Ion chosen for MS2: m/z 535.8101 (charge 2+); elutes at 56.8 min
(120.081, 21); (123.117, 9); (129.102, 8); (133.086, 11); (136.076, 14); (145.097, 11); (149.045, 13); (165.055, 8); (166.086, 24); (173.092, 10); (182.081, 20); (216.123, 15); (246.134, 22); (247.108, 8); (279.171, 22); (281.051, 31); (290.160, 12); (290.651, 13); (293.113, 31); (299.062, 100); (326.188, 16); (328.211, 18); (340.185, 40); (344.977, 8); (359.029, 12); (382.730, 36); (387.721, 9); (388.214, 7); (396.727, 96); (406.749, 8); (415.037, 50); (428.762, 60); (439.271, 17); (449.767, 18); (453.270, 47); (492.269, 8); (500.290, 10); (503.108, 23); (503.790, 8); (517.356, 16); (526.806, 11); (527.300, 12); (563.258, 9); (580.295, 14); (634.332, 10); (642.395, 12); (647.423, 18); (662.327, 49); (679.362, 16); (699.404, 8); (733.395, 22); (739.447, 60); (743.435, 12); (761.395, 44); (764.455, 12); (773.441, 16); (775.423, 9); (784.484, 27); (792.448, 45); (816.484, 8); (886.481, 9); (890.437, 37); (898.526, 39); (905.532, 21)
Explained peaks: 166.086 is y1+ | 279.171 is y2+ | 647.423 is y5+ | 784.484 is y6+ | 898.526 is y7+ | 449.767 is y7++ | 500.290 is y8++ | 173.092 is b2+ | 580.295 is b5+ | 290.651 is b5++ | 679.362 is b6+ | 340.185 is b6++ | 792.448 is b7+ | 396.727 is b7++ | 905.532 is b8+ | 453.270 is b8++ | 775.423 is b7-NH3+ | 387.721 is b7-H2O++ | 388.214 is b7-NH3++ | 145.097 is a2+ | 764.455 is a7+ | 526.806 is p-H2O++ | 527.300 is p-NH3++ | 120.081 is imm F
Best hit: ATNHRVLLF (prob. 99%)
Mods: none | Matched intensity: 39% | Bond coverage: 8 of 8 | Protein's organism: Homo sapiens | Residues whose order the peaks leave open: none

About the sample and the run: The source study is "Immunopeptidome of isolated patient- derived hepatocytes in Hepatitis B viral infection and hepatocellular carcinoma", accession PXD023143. Sample source (organism): Homo sapiens. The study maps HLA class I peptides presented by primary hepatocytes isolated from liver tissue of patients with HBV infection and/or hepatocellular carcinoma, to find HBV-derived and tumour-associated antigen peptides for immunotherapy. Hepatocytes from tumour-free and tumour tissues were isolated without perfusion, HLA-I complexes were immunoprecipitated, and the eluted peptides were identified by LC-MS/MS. Experimental condition: extract: HLA-I bound peptides (immunoprecipitation). The peptides went into the measurement without being digested by a protease. Spectra were acquired by HCD fragmentation; the instrument was Orbitrap Fusion Lumos.